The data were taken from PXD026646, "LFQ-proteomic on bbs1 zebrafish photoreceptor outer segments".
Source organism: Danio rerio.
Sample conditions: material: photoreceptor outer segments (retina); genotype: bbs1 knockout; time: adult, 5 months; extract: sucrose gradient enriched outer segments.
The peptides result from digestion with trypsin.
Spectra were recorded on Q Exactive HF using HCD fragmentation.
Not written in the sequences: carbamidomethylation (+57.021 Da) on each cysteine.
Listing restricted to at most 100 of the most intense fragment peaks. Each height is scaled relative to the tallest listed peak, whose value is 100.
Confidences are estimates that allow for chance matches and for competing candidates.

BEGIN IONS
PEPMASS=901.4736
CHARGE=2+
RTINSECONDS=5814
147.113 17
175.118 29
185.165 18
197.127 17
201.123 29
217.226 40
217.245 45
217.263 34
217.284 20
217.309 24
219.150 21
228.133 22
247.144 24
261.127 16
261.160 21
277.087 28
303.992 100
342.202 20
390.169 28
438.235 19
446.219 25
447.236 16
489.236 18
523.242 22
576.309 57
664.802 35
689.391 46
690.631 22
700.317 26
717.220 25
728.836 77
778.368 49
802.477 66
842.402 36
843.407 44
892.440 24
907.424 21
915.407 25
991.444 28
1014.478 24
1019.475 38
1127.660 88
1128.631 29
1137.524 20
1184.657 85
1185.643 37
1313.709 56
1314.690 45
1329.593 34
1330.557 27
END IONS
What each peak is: {"175.118": "y1", "576.309": "y5", "689.391": "y6", "802.477": "y7", "1184.657": "y11", "1313.709": "y12", "342.202": "b3", "489.236": "b4", "201.123": "a2", "390.169": "internal-IM[Oxidation]E"}
Assignment: LDIM[Oxidation]EGPEVLLSLNSR 99%
Modified residues: oxidation on M4
Monoisotopic mass: 1800.9292 Da
Explained intensity: 25%
Source protein: Neutral alpha-glucosidase AB (ganabb, F1Q6Z9)
Observed mass: 1800.933 Da
Residues whose order the peaks leave open: L1-I3, G6-V9, S12-S15